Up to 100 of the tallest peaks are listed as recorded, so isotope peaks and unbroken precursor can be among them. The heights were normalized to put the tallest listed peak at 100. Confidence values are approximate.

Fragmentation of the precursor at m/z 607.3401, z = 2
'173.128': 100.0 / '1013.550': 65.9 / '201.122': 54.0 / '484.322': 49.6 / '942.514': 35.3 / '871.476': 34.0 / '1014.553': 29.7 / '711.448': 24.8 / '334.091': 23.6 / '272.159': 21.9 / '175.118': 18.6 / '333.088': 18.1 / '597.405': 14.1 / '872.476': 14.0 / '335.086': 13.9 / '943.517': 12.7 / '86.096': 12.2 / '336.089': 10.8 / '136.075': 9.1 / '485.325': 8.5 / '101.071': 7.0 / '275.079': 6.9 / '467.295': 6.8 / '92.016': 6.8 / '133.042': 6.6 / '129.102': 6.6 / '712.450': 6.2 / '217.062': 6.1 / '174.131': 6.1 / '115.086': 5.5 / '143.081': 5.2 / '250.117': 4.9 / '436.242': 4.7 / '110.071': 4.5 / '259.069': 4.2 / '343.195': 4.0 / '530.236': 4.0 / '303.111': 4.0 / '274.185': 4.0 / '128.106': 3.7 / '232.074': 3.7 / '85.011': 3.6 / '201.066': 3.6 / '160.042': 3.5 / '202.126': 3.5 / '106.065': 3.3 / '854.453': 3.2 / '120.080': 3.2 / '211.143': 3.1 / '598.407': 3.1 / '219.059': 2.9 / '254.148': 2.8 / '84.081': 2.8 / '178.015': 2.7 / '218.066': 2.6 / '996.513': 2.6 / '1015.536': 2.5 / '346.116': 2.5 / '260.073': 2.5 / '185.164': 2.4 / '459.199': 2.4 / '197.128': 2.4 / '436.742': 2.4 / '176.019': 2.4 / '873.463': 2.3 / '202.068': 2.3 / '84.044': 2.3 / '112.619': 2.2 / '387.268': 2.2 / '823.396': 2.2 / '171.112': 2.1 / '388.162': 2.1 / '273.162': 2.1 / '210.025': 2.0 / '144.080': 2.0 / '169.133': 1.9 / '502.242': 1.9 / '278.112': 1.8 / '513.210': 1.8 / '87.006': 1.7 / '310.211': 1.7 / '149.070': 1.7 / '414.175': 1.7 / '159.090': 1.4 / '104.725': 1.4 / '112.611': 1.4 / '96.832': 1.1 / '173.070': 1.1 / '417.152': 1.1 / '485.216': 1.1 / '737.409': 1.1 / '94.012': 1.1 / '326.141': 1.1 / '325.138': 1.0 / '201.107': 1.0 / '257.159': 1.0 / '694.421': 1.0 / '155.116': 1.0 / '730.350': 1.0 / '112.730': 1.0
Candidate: TVAAC(+57.02)NLPIVR
Match probability: 0.99
Mods: carbamidomethylation on C5
Molecular formula: C52H92N16O15S
Calculated monoisotopic mass: 1212.6649 Da
Explained intensity: 74%
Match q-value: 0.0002
Source protein: Protein AMBP (AMBP, P02760)
Protein positions: 283-293
Precursor neutral mass: 1212.666 Da
Assignments:
y1: 175.118
y2: 274.185
y3: 387.268
y4: 484.322
y5: 597.405
y6: 711.448
y7: 871.476
y7^2: 436.242
y8: 942.514
y9: 1013.550
b2: 201.122
b3: 272.159
b4: 343.195
b7: 730.350
y2-NH3: 257.159
y4-NH3: 467.295
y6-NH3: 694.421
y7-NH3: 854.453
b3-H2O: 254.148
b5-H2O: 485.216
a2: 173.128
int(AA-CO): 115.086
int(AA): 143.081
int(VA): 171.112
int(LP): 211.143
int(AC(+57.02)): 232.074
int(C(+57.02)N): 275.079
int(AAC(+57.02)): 303.111
int(PIV): 310.211
int(AC(+57.02)N): 346.116
int(C(+57.02)NL): 388.162
int(AAC(+57.02)N): 417.152
int(AC(+57.02)NL): 459.199
L/I immonium: 86.096
C(cam) immonium: 133.042
a2 isotope: 174.131
b2 isotope: 202.126
b3 isotope: 273.162
y7^2 isotope: 436.742
y4 isotope: 485.325
y5 isotope: 598.407
y6 isotope: 712.450
y7 isotope: 872.476
y8 isotope: 943.517
y9 isotope: 1014.553

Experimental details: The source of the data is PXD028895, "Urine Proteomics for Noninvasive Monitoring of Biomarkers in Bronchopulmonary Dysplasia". Species of origin: Homo sapiens. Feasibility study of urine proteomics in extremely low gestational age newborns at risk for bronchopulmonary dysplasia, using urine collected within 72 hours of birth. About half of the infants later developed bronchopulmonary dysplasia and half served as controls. Sample details: material: urine; time: within 72 hours of birth; extract: MStern Blotting tryptic digest. Digestion of the proteins employed trypsin. Fragmentation by HCD; spectra measured on Q Exactive.